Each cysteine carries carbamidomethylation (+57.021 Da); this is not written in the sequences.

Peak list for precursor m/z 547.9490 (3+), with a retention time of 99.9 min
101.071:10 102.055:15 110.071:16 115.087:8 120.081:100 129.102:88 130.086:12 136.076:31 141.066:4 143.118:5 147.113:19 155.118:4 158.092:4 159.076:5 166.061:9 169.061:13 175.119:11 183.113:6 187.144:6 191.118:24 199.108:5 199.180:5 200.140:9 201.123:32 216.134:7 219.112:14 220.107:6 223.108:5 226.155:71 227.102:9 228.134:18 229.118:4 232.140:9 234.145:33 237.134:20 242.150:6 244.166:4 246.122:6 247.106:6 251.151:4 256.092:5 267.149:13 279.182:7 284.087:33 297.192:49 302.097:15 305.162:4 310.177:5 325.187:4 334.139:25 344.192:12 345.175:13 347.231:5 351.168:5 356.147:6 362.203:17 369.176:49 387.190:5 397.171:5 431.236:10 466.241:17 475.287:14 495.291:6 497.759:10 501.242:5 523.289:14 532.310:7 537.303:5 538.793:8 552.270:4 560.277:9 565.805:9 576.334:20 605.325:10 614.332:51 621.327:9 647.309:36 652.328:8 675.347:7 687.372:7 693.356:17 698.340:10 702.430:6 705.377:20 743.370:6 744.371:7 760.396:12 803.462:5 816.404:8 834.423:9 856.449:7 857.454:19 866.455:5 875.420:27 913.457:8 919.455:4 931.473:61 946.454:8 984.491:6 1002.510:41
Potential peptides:
1. EGDIPKAPEETIQSK | 0.99
Error: -0.3 ppm; Explained intensity: 45%; Backbone bonds with an ion: 12 of 14; Source protein: Thioredoxin domain-containing protein 2 (TXNDC2, Q86VQ3); Species: Homo sapiens; Measured neutral mass: 1640.825 Da
Annotated peaks: 147.113 -> y1 +K; 234.145 -> y2 +S; 362.203 -> y3 +Q; 475.287 -> y4 +I; 576.334 -> y5 +T; 705.377 -> y6 +E; 834.423 -> y7 +E; 931.473 -> y8 +P; 466.241 -> y8++; 1002.510 -> y9 +A; 565.805 -> y10++ +K; 614.332 -> y11++ +P; 302.097 -> b3 +EGD; 129.102 -> y1-H2O; 130.086 -> y1-NH3; 216.134 -> y2-H2O; 344.192 -> y3-H2O; 345.175 -> y3-NH3; 687.372 -> y6-H2O; 816.404 -> y7-H2O; 913.457 -> y8-H2O; 984.491 -> y9-H2O; 605.325 -> y11-H2O++; 169.061 -> b2-H2O; 284.087 -> b3-H2O; 397.171 -> b4-H2O; 693.356 -> b7-H2O; 919.455 -> b9-H2O; 102.055 -> a1; 159.076 -> a2; 297.192 -> PKA internal; 356.147 -> PEE internal; 523.289 -> PKAPE internal; 652.328 -> PKAPEE internal; 101.071 -> Q immonium

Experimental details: Material from Homo sapiens was analysed. Sample conditions: material: ejaculated spermatozoa. The enzyme used for digestion was trypsin. Fragmentation technique: HCD.